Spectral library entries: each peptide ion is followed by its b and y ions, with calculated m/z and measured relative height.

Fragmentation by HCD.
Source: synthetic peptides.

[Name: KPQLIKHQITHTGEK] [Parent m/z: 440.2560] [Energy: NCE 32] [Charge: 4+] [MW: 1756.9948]
peak|ProductMz|intensity|Ion
1|1178.628|22|y10
2|1050.533|109|y9
3|913.474|152|y8
4|785.415|217|y7
5|766.931|174|y13^2
6|708.477|109|b6
7|702.902|391|y12^2
8|672.331|391|y6
9|662.896|43|b11^2
10|646.359|152|y11^2
11|594.367|65|b10^2
12|589.817|239|y10^2
13|580.382|261|b5
14|571.283|304|y5
15|543.974|999|y14^3
16|543.843|22|b9^2
17|537.970|413|b14^3
18|525.770|521|y9^2
19|511.623|65|y13^3
20|494.956|43|b13^3
21|487.301|43|b8^2
22|475.949|22|b12^3
23|468.937|43|y12^3
24|467.298|174|b4
25|457.241|109|y8^2
26|442.266|43|b11^3
27|434.225|739|y4
28|393.211|22|y7^2
29|354.214|65|b3
30|350.849|261|y9^3
31|336.669|43|y6^2
32|333.177|348|y3
33|286.145|87|y5^2
34|276.155|65|y2
35|226.155|130|b2
36|217.616|22|y4^2
37|147.113|500|y1
//

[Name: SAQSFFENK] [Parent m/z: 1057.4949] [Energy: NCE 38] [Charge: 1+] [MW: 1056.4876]
peak|ProductMz|intensity|Ion
1|771.367|69|y6
2|684.335|115|y5
3|537.267|539|y4
4|521.235|92|b5
5|390.198|207|y3
6|374.167|528|b4
7|287.135|712|b3
8|261.156|999|y2
9|159.076|562|b2
10|147.113|241|y1
//

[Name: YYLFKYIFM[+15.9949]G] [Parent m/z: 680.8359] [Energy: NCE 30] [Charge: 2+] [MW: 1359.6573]
peak|ProductMz|intensity|Ion
1|1197.601|60|y9
2|1138.597|80|b8
3|1034.538|480|y8
4|991.529|110|b7
5|921.454|390|y7
6|878.445|160|b6
7|774.385|220|y6
8|715.381|80|b5
9|646.291|80|y5
10|587.286|40|b4
11|483.227|50|y4
12|440.218|240|b3
13|370.143|330|y3
14|327.134|999|b2
15|223.075|470|y2
//

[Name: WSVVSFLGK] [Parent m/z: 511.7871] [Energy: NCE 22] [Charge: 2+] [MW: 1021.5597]
peak|ProductMz|intensity|Ion
1|836.488|719|y8
2|819.440|20|b7
3|749.456|999|y7
4|650.387|749|y6
5|551.319|440|y5
6|472.255|70|b4
7|464.287|110|y4
8|375.231|40|y7^2
9|373.187|110|b3
10|325.697|10|y6^2
11|317.218|110|y3
12|274.119|500|b2
13|204.134|220|y2
14|147.113|30|y1
//

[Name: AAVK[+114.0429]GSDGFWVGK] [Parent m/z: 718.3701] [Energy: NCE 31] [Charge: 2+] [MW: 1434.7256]
peak|ProductMz|intensity|Ion
1|1293.659|40|y11
2|1232.606|50|b11
3|1194.590|240|y10
4|1133.537|40|b10
5|952.452|999|y9
6|947.458|80|b9
7|895.431|140|y8
8|808.399|80|y7
9|743.368|20|b7
10|693.372|170|y6
11|682.852|40|y12^2
12|647.333|380|y11^2
13|636.350|30|y5
14|597.799|529|y10^2
15|541.309|40|b5
16|489.282|190|y4
17|484.288|150|b4
18|303.203|260|y3
19|242.150|80|b3
20|204.134|539|y2
21|147.113|70|y1
22|143.081|110|b2
//

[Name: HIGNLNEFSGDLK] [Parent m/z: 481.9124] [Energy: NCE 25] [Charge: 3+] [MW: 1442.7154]
peak|ProductMz|intensity|Ion
1|909.431|80|y8
2|795.388|270|y7
3|778.384|300|b7
4|666.346|569|y6
5|649.342|270|b6
6|597.293|10|y11^2
7|535.299|500|b5
8|519.277|999|y5
9|511.761|20|y9^2
10|506.746|20|b9^2
11|463.230|719|b8^2
12|455.219|20|y8^2
13|432.245|190|y4
14|422.215|609|b4
15|389.696|120|b7^2
16|375.224|30|y3
17|333.676|40|y6^2
18|325.174|70|b6^2
19|308.172|20|b3
20|268.153|30|b5^2
21|260.197|280|y2
22|260.142|30|y5^2
23|251.150|130|b2
24|147.113|110|y1
//